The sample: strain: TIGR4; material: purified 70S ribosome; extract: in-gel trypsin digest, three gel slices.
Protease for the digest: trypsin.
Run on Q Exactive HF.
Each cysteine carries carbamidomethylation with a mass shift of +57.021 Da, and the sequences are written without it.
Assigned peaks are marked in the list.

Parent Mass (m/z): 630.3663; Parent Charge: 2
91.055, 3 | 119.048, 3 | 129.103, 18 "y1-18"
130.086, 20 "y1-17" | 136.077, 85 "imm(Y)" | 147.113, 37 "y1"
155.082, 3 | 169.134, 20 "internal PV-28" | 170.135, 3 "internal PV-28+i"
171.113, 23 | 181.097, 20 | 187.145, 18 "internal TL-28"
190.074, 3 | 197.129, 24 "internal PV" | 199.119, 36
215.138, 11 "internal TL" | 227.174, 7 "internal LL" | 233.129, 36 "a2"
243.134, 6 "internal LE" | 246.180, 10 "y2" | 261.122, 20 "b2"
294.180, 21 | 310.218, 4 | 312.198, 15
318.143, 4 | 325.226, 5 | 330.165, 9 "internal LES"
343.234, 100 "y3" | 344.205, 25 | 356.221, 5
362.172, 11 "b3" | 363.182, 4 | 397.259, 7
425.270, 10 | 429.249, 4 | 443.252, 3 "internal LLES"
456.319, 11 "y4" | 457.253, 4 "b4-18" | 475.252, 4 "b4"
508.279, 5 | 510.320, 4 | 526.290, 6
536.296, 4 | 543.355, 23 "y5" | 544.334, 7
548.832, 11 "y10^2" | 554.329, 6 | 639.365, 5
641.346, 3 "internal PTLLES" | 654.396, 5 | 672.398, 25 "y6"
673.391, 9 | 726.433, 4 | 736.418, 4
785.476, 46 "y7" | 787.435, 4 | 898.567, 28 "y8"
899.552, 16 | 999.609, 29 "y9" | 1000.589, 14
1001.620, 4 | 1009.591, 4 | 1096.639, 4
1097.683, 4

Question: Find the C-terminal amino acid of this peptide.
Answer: Lysine, i.e. K.

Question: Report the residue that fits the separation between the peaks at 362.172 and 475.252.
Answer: It works out to 113.080, which fits leucine or isoleucine (L/I) (residue mass 113.084).

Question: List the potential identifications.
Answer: YPTLLESLPVK, probability 99%

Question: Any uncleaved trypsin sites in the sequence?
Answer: No, none.